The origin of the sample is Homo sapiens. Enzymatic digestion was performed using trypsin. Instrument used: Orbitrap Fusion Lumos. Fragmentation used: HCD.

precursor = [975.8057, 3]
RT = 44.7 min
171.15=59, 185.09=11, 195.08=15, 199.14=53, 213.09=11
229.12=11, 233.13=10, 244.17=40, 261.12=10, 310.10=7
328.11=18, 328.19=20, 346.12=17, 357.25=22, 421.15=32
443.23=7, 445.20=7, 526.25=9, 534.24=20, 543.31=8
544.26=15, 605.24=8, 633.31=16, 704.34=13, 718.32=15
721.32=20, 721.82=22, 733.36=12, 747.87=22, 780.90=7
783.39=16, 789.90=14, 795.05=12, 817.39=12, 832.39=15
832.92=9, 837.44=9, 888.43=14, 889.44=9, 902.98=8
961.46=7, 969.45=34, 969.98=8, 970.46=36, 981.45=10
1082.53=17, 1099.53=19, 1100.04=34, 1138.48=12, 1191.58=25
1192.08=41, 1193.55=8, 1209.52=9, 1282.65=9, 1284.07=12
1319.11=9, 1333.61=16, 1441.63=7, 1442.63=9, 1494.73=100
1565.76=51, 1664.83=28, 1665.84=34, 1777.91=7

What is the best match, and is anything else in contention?
VVETDPSPYC[Carbamidomethyl]IVAPDTVIHC[Carbamidomethyl]EGEPIK
How sure: 0.99

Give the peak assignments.
1494.73 y13
171.15 a2
199.14 b2
1565.76 y14
1192.08 y21++ isotope
970.46 b9-H2O
1665.84 y15 isotope
1100.04 y19++ isotope
969.45 y8
421.15 int. PYC[Carbamidomethyl]
1664.83 y15
1191.58 y21++
747.87 y13++
357.25 y3
534.24 int. PYC[Carbamidomethyl]I
328.19 b3
1099.53 y19++
328.11 int. ETD-H2O
1082.53 y9
346.12 int. ETD
783.39 y14++
1333.61 b24++
633.31 y11-NH3++
718.32 int. PSPYC[Carbamidomethyl]I
544.26 b5
832.39 y7
704.34 int. PYC[Carbamidomethyl]IVA
229.12 int. VE
185.09 int. PS
213.09 int. DP
233.13 int. PY-CO
261.12 int. PY
832.92 y15++
1282.65 y11
526.25 b5-H2O
543.31 y5
605.24 int. PSPYC[Carbamidomethyl]
1777.91 y16

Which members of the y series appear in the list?
y3, y5, y7, y8, y9, y11, y13, y14, y15, y16, y19 and y21.

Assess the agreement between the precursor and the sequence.
Error +0.6 ppm vs. calculated m/z 975.8051.